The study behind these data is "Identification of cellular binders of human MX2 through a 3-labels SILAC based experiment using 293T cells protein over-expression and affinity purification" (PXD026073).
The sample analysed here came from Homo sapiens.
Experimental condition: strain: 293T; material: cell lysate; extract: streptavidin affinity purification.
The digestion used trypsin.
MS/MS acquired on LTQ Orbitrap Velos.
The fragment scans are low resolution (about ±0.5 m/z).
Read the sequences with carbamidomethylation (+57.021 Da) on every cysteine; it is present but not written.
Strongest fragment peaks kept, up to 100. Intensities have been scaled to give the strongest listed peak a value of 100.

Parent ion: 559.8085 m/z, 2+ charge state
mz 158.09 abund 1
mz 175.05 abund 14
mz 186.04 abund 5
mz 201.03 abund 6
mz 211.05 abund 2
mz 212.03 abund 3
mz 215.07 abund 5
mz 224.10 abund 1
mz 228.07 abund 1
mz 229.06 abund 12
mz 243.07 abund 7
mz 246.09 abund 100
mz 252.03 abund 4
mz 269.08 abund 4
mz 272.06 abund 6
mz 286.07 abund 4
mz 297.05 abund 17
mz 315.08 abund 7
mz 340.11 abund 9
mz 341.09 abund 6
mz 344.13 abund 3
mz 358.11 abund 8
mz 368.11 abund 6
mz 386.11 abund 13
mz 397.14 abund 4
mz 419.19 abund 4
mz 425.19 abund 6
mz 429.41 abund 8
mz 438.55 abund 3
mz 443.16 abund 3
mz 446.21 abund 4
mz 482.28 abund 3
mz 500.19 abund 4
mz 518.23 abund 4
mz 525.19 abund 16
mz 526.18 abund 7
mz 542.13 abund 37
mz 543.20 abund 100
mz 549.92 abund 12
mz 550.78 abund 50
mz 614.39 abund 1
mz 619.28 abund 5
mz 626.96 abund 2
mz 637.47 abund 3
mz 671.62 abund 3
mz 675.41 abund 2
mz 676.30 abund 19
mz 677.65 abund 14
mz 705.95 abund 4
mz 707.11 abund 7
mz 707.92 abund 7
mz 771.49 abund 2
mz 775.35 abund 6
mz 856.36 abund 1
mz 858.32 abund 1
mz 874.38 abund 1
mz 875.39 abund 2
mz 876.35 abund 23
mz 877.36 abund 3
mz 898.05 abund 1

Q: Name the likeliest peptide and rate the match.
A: LETVGSIFSR(+10.01)
Probability correct: 99%

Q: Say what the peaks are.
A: a2 = 215.07 | b2 = 243.07 | y2 = 272.06 | b3 = 344.13 | y3 = 419.19 | b4-H2O = 425.19 | b4 = 443.16 | b5-H2O = 482.28 | b5 = 500.19 | precursor-H2O^2+ = 550.78 | y5 = 619.28 | y6 = 676.30 | y7 = 775.35 | y8 = 876.35 | y8 isotope = 877.36

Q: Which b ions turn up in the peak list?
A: b2, b3, b4 and b5.